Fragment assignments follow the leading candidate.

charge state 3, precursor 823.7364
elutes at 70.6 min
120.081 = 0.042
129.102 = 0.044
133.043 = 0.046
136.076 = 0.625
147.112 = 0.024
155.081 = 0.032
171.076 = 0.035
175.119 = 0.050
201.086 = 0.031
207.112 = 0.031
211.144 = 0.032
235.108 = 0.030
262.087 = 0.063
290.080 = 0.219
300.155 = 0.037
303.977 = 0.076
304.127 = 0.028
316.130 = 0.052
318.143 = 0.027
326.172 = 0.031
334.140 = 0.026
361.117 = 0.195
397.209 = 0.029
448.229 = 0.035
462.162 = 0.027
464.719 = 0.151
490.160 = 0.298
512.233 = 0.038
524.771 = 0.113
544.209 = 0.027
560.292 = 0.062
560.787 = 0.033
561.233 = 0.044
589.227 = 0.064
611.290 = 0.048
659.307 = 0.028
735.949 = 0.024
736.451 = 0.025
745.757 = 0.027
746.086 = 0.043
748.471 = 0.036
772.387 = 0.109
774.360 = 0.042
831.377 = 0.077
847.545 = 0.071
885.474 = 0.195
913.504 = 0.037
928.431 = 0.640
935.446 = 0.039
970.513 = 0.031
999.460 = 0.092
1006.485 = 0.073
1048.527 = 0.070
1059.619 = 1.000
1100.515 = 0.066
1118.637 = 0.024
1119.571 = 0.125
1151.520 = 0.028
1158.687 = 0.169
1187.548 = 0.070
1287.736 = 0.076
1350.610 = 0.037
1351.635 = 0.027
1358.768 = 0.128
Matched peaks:
175.119  y1 +R
448.229  y3 +SW
611.290  y4 +Y
774.360  y5 +Y
831.377  y6 +G
928.431  y7 +P
464.719  y7++
999.460  y8 +A
1100.515  y9 +T
1187.548  y10 +S
1350.610  y11 +Y
211.144  b2 +IP
772.387  b7
885.474  b8 +L
1048.527  b9 +Y
1119.571  b10 +A
155.081  internal PG
201.086  internal EA
207.112  internal YA-CO
235.108  internal YA
300.155  internal VEA
318.143  internal PGY
326.172  internal PVE
334.140  internal ADF
397.209  internal PVEA
512.233  internal PVEAD
659.307  internal PVEADF
120.081  immonium F
136.076  immonium Y
Candidates:
1. IPVEADFLYAYSTAPGYYSWR (prob. 0.99)
Chemical formula: C119H161N25O33 | Explained intensity: 46% | Backbone bonds with an ion: 14 of 20 | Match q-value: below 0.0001 | From protein: Caspase-3 (CASP3, P42574) | Observed mass: 2468.187 Da | Stretches of unproven order: I1-P2, V3-F7, S19-W20

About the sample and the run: The material is from Homo sapiens. The sample: strain: RD cell line; EV-A71 strain H; material: cells; medium: DMEM with 2% FBS; treatment: EV-A71 infection + Pien Tze Huang; dose: 20 µg/mL Pien Tze Huang; MOI 0.01; time: 24 h. Digestion enzyme: trypsin. Note that the data were acquired on Q Exactive HF with HCD fragmentation.